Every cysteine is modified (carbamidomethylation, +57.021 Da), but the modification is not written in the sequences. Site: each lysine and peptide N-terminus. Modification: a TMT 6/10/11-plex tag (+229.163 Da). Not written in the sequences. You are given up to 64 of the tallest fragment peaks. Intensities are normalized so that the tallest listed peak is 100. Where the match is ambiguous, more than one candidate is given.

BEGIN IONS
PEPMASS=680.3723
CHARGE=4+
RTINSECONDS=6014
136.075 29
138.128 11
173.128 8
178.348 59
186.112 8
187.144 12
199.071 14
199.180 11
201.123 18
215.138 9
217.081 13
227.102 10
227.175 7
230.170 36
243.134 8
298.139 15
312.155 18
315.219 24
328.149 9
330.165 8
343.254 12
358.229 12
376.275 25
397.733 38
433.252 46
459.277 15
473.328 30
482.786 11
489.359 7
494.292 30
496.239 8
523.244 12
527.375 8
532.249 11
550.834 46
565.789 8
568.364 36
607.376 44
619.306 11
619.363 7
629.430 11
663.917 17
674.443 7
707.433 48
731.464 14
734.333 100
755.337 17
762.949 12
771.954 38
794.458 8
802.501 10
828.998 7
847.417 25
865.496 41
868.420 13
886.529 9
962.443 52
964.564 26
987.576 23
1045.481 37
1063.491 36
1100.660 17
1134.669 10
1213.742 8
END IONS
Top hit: QTCDLDTLESLLLTAADRPK
Confidence: firm, 99%
Alternatives: n/a
Theoretical neutral mass: 2717.4675 Da
Precursor error: -2.7 ppm
Share of listed intensity explained: 63%
Species: Mus musculus
Observed mass: 2717.460 Da
Assignments:
internal SL-CO	173.13
internal TL-CO	187.14
internal DT-H2O	199.07
internal LL-CO	199.18
internal SL	201.12
internal TL	215.14
internal DT	217.08
internal LL	227.18
tag ion	230.17
internal LE	243.13
internal LDT-H2O	312.16
y3^2+	315.22
internal LDT	330.17
b1	358.23
y1	376.28
b2	459.28
y2	473.33
y7^2+	494.29
y8^2+	550.83
y9^2+	607.38
b3	619.31
y3	629.43
y10^2+	663.92
y11^2+	707.43
b4	734.33
y12-H2O^2+	762.95
y12^2+	771.95
b5	847.42
y6	886.53
b6	962.44
y7	987.58
b7-H2O	1045.48
b7	1063.49
y8	1100.66
y9	1213.74

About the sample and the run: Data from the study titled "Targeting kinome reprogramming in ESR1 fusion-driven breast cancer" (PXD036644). The study's record names Homo sapiens and Mus musculus. Cryo-pulverized tumors lysed in 8M urea, LysC/trypsin digested, TMT11 labelled, high-pH RP fractionated (96 to 25 fractions); Fe-NTA phosphopeptide enrichment; Easy-nLC 1200 with Orbitrap Fusion Lumos, HCD. Sample conditions: material: patient-derived xenograft tumor; clinical group: ER-positive breast cancer; fraction: 04. The proteins were cleaved with trypsin. Fragmentation: HCD.